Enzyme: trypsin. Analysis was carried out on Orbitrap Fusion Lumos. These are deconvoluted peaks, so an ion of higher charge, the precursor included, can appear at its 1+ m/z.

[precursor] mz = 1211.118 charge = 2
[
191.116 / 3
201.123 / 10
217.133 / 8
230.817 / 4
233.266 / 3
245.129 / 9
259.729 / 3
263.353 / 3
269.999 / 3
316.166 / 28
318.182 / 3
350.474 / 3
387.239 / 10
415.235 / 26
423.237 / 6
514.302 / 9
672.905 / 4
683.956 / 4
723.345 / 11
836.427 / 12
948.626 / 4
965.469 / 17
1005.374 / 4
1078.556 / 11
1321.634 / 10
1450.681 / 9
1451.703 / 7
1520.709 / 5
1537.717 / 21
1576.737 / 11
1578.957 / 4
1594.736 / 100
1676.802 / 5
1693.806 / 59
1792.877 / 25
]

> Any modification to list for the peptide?
No modification to report.

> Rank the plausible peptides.
SIIPFAVVGSENEIEINGETFR [0.99]

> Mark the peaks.
1594.736 y14+, 1693.806 y15+, 316.166 internal-PFA, 415.235 internal-PFAV, 1792.877 y16+, 1537.717 y13+, 965.469 y8+, 836.427 y7+, 1078.556 y9+, 1576.737 y14-H2O+, 723.345 y6+, 201.123 b2+, 1321.634 y11+, 514.302 internal-PFAVV, 1450.681 y12+, 245.129 internal-PF, 217.133 internal-PF-CO, 423.237 y3+, 318.182 internal-FAV

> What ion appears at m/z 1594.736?
The ion at m/z 1594.736 is y14+, corresponding to the last 14 residues (GSENEIEINGETFR), charge 1+.

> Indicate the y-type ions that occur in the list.
y3, y6, y7, y8, y9, y11, y12, y13, y14, y15 and y16.